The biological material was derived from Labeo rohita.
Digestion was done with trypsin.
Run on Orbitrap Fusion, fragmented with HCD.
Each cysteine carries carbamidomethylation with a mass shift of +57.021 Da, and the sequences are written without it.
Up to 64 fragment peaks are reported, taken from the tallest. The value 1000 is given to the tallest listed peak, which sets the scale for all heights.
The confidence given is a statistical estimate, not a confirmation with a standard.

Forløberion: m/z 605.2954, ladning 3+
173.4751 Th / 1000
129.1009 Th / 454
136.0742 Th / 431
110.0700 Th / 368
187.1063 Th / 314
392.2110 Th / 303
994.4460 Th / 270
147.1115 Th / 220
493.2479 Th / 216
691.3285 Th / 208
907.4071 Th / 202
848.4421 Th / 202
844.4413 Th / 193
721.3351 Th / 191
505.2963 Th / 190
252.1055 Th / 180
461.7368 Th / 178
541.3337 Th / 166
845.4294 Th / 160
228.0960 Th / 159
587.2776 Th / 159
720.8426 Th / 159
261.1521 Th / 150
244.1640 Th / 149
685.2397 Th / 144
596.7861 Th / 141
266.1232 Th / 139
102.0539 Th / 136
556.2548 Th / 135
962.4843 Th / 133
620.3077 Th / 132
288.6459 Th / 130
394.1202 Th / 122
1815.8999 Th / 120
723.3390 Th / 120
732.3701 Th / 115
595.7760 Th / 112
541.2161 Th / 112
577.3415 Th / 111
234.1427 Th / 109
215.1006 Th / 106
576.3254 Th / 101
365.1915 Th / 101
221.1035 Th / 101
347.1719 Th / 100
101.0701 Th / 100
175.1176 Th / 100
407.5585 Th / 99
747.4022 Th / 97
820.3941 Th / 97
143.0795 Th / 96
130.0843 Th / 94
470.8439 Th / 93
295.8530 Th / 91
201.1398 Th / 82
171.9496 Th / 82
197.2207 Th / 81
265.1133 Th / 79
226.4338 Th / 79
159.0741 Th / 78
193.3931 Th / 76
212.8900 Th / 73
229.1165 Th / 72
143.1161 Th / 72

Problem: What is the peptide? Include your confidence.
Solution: {"HNLQTEENGSQAIGTSK": "99%"}

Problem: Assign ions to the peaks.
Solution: {"101.0701": "immonium Q", "102.0539": "immonium E", "110.0700": "immonium H", "129.1009": "y1-H2O", "130.0843": "y1-NH3", "147.1115": "y1", "234.1427": "y2", "252.1055": "b2", "288.6459": "b5-H2O 2+", "365.1915": "b3", "392.2110": "y4", "493.2479": "b4", "505.2963": "y5", "576.3254": "y6", "723.3390": "b6", "848.4421": "y9", "962.4843": "y10"}